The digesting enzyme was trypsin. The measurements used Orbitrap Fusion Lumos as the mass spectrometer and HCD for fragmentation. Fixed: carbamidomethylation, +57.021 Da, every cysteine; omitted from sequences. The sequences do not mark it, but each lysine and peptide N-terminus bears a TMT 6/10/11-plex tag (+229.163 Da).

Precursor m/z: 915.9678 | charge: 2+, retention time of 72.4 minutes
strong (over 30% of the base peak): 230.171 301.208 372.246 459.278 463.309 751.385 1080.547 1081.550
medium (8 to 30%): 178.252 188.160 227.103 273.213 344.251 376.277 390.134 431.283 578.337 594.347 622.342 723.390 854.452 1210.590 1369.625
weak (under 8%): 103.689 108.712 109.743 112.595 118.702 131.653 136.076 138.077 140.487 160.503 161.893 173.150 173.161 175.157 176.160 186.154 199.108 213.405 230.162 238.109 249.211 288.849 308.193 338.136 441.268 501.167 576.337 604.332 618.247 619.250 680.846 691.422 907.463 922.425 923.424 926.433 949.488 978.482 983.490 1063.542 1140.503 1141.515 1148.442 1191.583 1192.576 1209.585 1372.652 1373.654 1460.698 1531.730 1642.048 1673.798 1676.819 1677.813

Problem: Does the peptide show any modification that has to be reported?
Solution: Yes, specifically dioxidation on M8.

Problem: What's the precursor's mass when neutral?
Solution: 1829.921 Da, where the mass equals 2 times (m/z − 1.00728).

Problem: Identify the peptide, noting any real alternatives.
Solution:
* AASYEPEM[Dioxidation]IDSK: 0.90

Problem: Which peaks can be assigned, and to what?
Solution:
- immonium Y, 136.076
- internal EP-CO, 199.108
- internal EP, 227.103
- whole tag, 230.171
- a1, 273.213
- b1, 301.208
- a2, 344.251
- b2, 372.246
- y1, 376.277
- internal PEM[Dioxidation], 390.134
- a3, 431.283
- b3-H2O, 441.268
- b3, 459.278
- y2, 463.309
- y3, 578.337
- a4, 594.347
- b4-H2O, 604.332
- internal PEM[Dioxidation]ID, 618.247
- b4, 622.342
- y4, 691.422
- a5, 723.390
- b5, 751.385
- y5, 854.452
- y6, 983.490
- y7, 1080.547
- y7 isotope, 1081.550
- b8, 1140.503
- b8 isotope, 1141.515
- y8-H2O, 1191.583
- y8-H2O isotope, 1192.576
- y8, 1209.585
- y9, 1372.652
- y9 isotope, 1373.654

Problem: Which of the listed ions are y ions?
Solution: y1, y2, y3, y4, y5, y6, y7, y8 and y9.

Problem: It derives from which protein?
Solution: Electron transfer flavoprotein small subunit (Dhaf_2776, B8FX81), residues 199 to 210.